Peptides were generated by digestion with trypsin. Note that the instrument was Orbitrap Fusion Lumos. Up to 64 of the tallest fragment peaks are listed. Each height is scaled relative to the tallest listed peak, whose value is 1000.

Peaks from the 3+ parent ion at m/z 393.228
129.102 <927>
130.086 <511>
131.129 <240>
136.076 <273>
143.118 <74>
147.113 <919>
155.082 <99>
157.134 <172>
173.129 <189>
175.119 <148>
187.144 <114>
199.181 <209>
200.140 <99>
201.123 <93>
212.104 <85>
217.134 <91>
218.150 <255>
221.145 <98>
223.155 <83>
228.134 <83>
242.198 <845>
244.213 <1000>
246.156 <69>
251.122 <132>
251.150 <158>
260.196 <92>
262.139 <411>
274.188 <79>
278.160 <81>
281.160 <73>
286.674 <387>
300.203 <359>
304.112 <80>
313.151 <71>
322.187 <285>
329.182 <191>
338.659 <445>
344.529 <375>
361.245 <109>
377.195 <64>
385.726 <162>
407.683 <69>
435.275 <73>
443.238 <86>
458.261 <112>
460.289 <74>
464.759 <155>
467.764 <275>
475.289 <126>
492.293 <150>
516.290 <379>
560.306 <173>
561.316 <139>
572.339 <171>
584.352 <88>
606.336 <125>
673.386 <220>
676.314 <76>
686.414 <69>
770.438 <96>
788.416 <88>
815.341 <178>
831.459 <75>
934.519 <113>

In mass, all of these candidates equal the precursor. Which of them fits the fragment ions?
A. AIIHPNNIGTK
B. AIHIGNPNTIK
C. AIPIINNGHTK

B, sequence AIHIGNPNTIK.

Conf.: 99%
Fragment matches: y1-H2O (129.102), y1-NH3 (130.086), y1 (147.113), a2 (157.134), y2 (260.196), y5-NH3²⁺ (278.160), y5²⁺ (286.674), internal-PNT (313.151), b3 (322.187), internal-NTI (329.182), y3 (361.245), b4 (435.275), y4-NH3 (458.261), y4 (475.289), b5 (492.293), b10²⁺ (516.290), y5 (572.339), b6 (606.336)